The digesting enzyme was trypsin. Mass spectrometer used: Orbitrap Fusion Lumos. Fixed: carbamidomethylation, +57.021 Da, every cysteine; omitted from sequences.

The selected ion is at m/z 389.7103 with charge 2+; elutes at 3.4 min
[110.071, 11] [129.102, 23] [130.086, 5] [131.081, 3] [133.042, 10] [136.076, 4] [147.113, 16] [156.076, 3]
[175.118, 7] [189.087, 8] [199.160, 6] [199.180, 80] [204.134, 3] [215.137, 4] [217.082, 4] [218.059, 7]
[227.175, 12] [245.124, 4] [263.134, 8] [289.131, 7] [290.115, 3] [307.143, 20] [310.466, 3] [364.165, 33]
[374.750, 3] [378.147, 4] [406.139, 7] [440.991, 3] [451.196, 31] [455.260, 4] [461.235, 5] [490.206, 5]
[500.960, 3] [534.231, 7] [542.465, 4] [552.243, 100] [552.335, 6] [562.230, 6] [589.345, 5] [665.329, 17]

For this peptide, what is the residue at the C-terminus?
Lysine (K).

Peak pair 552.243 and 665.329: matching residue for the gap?
They sit 113.086 apart, and that matches leucine or isoleucine (L/I) (residue mass 113.084).

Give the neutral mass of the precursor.
Result 777.406 Da; calc: (m/z − 1.00728) × 2.

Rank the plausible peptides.
LITSGCK
Estimated confidence: secure

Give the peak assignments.
147.11,y1
307.14,y2
364.17,y3
451.20,y4
552.24,y5
665.33,y6
227.18,b2
129.10,y1-H2O
130.09,y1-NH3
289.13,y2-H2O
290.12,y2-NH3
534.23,y5-H2O
199.18,a2
189.09,int(TS)
215.14,int(IT)
218.06,int(GC)
406.14,int(TSGC)
133.04,C(cam) immonium

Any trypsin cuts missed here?
No site was missed.

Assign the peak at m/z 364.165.
It is y3 at m/z 364.165: the last 3 residues (GCK), charge 1+.

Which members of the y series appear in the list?
y1, y2, y3, y4, y5 and y6.

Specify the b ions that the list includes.
b2.